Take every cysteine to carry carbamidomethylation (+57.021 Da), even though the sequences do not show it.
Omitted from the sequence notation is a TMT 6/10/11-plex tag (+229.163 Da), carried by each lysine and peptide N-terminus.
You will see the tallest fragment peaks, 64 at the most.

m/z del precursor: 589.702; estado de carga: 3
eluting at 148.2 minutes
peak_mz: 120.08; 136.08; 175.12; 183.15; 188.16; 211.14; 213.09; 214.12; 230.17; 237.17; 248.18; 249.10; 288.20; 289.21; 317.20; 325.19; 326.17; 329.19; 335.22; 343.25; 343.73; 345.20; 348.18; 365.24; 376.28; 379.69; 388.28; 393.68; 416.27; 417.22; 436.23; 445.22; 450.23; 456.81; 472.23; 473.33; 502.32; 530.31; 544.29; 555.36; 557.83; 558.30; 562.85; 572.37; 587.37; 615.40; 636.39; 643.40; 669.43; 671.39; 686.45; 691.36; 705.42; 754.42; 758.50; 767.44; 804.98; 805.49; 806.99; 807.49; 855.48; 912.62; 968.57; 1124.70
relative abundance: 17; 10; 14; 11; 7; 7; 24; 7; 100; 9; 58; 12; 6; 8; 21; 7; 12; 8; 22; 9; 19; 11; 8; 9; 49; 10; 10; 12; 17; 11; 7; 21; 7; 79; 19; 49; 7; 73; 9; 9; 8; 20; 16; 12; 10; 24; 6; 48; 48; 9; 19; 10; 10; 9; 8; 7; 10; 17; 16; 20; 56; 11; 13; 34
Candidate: SVNIPDLLPGRK [99%]
Modifications: only the fixed ones; Theoretical neutral mass: 1766.0820 Da; Explained intensity: 61%; Backbone bonds with an ion: 8 of 11; Protein match: Fibronectin (FN1, P02751); Residues: 774-785; Protein's organism: Homo sapiens; Measured neutral mass: 1766.084 Da; Specificity: one end was not made by the enzyme; Residues the ladder does not order: P5-D6, P9-R11
Fragment assignments: 183.15 [internal-IP-CO]; 211.14 [internal-IP]; 213.09 [internal-PD]; 214.12 [internal-VN]; 230.17 [intact tag]; 289.21 [a1]; 317.20 [b1]; 325.19 [internal-NIP]; 326.17 [internal-IPD]; 335.22 [y4-NH3²⁺]; 343.73 [y4²⁺]; 376.28 [y1]; 388.28 [a2]; 416.27 [b2]; 456.81 [y6²⁺]; 502.32 [a3]; 530.31 [b3]; 562.85 [y8²⁺]; 572.37 [y3-NH3]; 615.40 [a4]; 643.40 [b4]; 669.43 [y4-NH3]; 686.45 [y4]; 855.48 [b6]; 912.62 [y6]; 968.57 [b7]; 1124.70 [y8]

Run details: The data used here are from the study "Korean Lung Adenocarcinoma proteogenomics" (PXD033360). The sample originates from Homo sapiens. Conditions of this sample: material: lung tissue; clinical group: never-smoker lung adenocarcinoma without EGFR or ALK alteration; extract: tryptic peptides, high-pH reversed-phase fraction, global proteome; fraction: 21. The peptides come from proteins digested with trypsin. Data were collected with HCD fragmentation on Q Exactive.